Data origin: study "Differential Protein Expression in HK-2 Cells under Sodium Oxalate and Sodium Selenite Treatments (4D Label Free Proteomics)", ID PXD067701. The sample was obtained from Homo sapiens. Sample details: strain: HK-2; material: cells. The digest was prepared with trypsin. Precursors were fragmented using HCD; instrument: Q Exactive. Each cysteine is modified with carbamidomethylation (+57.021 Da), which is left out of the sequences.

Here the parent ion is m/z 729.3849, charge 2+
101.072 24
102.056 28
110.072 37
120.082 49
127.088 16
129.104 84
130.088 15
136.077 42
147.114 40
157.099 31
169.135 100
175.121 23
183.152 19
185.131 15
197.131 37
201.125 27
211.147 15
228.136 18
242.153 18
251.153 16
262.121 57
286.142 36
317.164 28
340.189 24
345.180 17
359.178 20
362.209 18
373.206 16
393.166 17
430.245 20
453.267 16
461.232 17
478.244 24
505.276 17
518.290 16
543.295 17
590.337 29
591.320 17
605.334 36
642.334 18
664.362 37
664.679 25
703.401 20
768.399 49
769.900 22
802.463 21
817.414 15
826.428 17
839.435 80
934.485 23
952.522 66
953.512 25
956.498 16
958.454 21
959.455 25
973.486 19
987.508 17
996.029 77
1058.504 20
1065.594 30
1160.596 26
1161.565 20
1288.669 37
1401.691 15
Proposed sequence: FGGMLLAYSGVQSK
Confidence: 99%
Matched intensity: 35% | Bond coverage: 8 of 13 | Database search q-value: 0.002 | Protein match: Calcium uptake protein 1, mitochondrial (MICU1, Q9BPX6) | Location: 327-340 | Neutral mass: 1456.755 Da | Termini: one end was not made by the enzyme
Assigned peaks: {"101.072": "immonium Q", "120.082": "immonium F", "129.104": "y1-H2O", "130.088": "y1-NH3", "136.077": "immonium Y", "147.114": "y1", "262.121": "b3", "345.180": "y3-NH3", "359.178": "int GGML", "362.209": "y3", "393.166": "b4", "605.334": "y6", "768.399": "y7", "839.435": "y8", "952.522": "y9", "1065.594": "y10"}